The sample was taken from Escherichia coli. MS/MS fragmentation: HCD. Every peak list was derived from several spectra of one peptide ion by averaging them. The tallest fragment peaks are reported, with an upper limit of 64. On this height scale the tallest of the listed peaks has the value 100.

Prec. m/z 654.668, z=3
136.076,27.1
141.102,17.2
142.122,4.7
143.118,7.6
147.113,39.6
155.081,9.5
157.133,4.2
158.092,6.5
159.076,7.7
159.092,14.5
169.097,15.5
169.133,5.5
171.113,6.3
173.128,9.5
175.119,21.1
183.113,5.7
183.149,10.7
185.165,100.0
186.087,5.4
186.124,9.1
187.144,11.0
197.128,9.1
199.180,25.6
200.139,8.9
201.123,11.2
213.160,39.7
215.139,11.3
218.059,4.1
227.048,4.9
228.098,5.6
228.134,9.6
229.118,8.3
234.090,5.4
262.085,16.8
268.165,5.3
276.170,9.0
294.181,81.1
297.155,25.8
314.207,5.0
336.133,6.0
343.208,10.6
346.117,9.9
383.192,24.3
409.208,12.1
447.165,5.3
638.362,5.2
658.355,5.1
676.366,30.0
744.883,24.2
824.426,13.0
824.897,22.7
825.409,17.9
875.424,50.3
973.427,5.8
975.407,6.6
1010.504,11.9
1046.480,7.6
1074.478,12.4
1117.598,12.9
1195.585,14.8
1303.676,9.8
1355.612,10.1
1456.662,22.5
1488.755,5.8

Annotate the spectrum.
* 147.11 = y1 +K
* 294.18 = y2 +F
* 409.21 = y3 +D
* 676.37 = y6 +PGL
* 1117.60 = y10
* 1303.68 = y11 +W
* 1488.76 = y13 +GQ
* 744.88 = y13^2
* 824.90 = y14^2 +C[+57.0215]
* 875.42 = y15^2 +T
* 213.16 = b2 +VL
* 314.21 = b3 +T
* 276.17 = y2-H2O
* 658.36 = y6-H2O
* 185.17 = a2
* 143.12 = GL-CO internal
* 155.08 = PG internal
* 158.09 = GQ-CO internal
* 169.13 = VP-CO internal
* 171.11 = GL internal
* 186.09 = GQ internal
* 187.14 = LT-CO internal
* 197.13 = VP internal
* 201.12 = LD-CO internal
* 215.14 = LT internal
* 218.06 = C[+57.0215]G internal
* 229.12 = LD internal
* 234.09 = TC[+57.0215]-CO internal
* 262.09 = TC[+57.0215] internal
* 268.17 = PGL internal
* 346.12 = C[+57.0215]GQ internal
* 383.19 = PGLD internal
* 447.17 = TC[+57.0215]GQ internal
* 159.09 = immonium W
* 825.41 = y14^2 iso1

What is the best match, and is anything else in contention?
VLTC[+57.0215]GQWGERVPGLDFK
P(correct): 99%

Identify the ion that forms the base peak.
The signal at m/z 185.165 is annotated a2: the first 2 residues (VL), charge 1+, minus CO.

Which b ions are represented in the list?
b2 and b3.